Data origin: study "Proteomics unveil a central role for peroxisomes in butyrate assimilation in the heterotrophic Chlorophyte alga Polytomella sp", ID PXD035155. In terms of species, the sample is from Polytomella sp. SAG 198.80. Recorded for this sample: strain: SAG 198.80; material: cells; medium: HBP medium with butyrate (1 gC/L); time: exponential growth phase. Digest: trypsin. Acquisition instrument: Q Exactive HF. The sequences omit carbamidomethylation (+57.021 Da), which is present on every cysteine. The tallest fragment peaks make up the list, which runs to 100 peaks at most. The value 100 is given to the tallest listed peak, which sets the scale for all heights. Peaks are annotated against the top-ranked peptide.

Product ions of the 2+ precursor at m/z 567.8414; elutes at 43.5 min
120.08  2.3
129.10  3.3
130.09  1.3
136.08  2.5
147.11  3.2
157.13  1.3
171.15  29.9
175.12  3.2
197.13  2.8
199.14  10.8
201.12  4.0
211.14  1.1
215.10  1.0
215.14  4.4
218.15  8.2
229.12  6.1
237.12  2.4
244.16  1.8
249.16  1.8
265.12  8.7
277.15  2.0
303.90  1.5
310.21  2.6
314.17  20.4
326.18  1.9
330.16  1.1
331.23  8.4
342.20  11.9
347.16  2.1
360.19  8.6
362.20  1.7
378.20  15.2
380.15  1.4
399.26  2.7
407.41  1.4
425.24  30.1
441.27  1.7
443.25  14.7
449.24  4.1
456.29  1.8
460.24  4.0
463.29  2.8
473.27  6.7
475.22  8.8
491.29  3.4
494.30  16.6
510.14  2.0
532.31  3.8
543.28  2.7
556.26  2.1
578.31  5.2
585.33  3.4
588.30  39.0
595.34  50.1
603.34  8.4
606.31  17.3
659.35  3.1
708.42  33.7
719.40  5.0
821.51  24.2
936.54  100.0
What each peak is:
129.10,y1-H2O+
130.09,y1-NH3+
136.08,imm. Y
147.11,y1+
171.15,a2+
197.13,IT-H2O internal
199.14,b2+
201.12,y2-NH3+
215.10,VD internal
215.14,IT internal
218.15,y2+
229.12,DL internal
237.12,TY-CO internal
249.16,YI-CO internal
265.12,TY internal
277.15,YI internal
314.17,b3+
331.23,y3+
342.20,DLI internal
360.19,ITY-H2O internal
378.20,ITY internal
441.27,VDLI internal
443.25,DLIT internal
449.24,TYIA internal
491.29,LITY internal
494.30,y4+
578.31,y5-NH3+
595.34,y5+
708.42,y6+
821.51,y7+
936.54,y8+
Peptide matches:
1) VVDLITYIAK: very high
Elemental formula: C54H91N11O15; Theoretical neutral mass: 1133.6696 Da; Explained intensity: 71%; Bonds covered: 8 of 9; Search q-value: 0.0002